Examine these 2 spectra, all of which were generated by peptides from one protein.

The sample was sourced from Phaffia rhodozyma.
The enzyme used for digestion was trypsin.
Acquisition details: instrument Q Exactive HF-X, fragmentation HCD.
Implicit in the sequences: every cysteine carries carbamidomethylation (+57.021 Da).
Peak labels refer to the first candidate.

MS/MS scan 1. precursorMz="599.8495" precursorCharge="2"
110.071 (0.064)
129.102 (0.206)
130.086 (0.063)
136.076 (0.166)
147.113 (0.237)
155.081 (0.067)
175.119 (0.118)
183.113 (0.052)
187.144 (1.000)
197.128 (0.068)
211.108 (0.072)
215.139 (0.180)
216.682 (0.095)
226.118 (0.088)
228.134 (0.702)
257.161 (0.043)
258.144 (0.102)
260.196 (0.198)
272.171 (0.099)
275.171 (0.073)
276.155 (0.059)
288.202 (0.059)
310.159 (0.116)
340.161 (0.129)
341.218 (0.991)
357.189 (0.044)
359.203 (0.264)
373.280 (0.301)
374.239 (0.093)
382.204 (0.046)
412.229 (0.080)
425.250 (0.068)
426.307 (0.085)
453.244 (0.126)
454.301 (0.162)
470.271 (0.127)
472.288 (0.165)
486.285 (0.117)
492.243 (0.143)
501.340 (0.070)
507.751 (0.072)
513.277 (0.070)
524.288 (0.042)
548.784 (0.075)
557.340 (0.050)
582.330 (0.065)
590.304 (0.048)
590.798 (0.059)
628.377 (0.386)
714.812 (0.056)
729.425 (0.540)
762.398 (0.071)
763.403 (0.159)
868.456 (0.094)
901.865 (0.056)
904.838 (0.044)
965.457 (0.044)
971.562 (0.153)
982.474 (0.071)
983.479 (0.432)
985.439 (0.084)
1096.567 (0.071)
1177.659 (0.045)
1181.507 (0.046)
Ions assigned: y1 175.119, y2 272.171, y3 359.203, y4 472.288, y6 628.377, y7 729.425, y8 971.562, y8^2 486.285, b2 228.134, b3 470.271, b2-NH3 211.108, b3-NH3 453.244, TGV internal 258.144
Candidates: {"LNK[+114.0429]TGVISPR": "very strong"}

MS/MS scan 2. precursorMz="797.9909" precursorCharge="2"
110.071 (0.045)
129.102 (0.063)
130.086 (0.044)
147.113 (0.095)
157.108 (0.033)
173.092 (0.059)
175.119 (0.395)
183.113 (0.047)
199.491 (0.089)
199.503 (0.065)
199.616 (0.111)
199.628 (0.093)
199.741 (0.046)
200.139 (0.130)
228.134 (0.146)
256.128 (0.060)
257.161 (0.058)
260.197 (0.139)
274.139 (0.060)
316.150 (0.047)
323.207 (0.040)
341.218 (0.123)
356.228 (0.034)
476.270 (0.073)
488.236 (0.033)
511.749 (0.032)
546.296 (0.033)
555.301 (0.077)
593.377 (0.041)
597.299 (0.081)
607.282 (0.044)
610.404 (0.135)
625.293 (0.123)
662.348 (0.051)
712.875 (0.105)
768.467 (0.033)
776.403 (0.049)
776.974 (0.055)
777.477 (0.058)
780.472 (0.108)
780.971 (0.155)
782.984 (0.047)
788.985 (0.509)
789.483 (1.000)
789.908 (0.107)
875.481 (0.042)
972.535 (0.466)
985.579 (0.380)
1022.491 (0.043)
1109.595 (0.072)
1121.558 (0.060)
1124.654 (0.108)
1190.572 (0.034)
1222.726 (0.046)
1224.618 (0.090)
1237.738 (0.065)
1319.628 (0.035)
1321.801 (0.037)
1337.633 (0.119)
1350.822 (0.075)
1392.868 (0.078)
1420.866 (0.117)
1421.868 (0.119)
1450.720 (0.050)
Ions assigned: y1 175.119, y8 985.579, b2 228.134, b3 341.218, b5 610.404, b10 1222.726, b11 1321.801, b12 1420.866, y1-H2O 157.108, y2-NH3 257.161, y3-NH3 356.228, y9-NH3 1124.654, y10-NH3 1237.738, y11-NH3 1350.822, b3-H2O 323.207, b5-NH3 593.377, a2 200.139, a12 1392.868, parent-H2O^2 788.985, parent-NH3^2 789.483, b12+i 1421.868
Candidates: {"QVLIRPSSK[+114.0429]VVVR": "very strong"}
Likely also present: TATVDHPVSNVSELK, charge 2, m/z 798.91; its peaks: y1 147.113, b2 173.092, y2 260.197, b3 274.139, y4 476.270, b5 488.236, b6 625.293, y8 875.481, y9 972.535, b10 1022.491, y10 1109.595, b11 1121.558, y11 1224.618, b13 1337.633, b14 1450.720

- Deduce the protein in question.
  40s ribosomal protein s22 (rps22, Q9UUP9).

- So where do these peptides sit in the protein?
  QVLIRPSSKVVVR (24-36), LNKTGVISPR (69-78).

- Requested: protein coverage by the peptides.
  Of 130 residues, they cover 23 (18%).